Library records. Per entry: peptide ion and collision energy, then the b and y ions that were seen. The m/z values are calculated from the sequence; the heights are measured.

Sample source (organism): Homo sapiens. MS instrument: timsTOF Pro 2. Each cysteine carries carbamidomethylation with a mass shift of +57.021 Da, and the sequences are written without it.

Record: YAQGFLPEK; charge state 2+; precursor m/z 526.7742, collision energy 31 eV
276.16:0.754 = y2
363.17:1.000 = b3
373.21:0.578 = y3
420.19:0.734 = b4
486.29:0.618 = y4
633.36:0.613 = y5
690.38:0.749 = y6
818.44:0.312 = y7
889.48:0.558 = y8

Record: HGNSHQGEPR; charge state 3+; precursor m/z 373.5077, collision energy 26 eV
272.17:0.834 = y2
309.13:0.668 = b3
362.18:0.644 = y6++
396.16:0.737 = b4
458.24:0.829 = y4
533.22:0.727 = b5
586.29:1.000 = y5
723.35:0.380 = y6

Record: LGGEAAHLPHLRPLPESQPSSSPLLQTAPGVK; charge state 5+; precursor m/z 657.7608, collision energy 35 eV
400.26:0.911 = y4
471.29:0.500 = y5
572.34:0.683 = y6
636.31:0.989 = b7
700.40:0.467 = y7
749.39:1.000 = b8
813.48:0.667 = y8
952.51:0.717 = b18++
1131.58:0.778 = b22++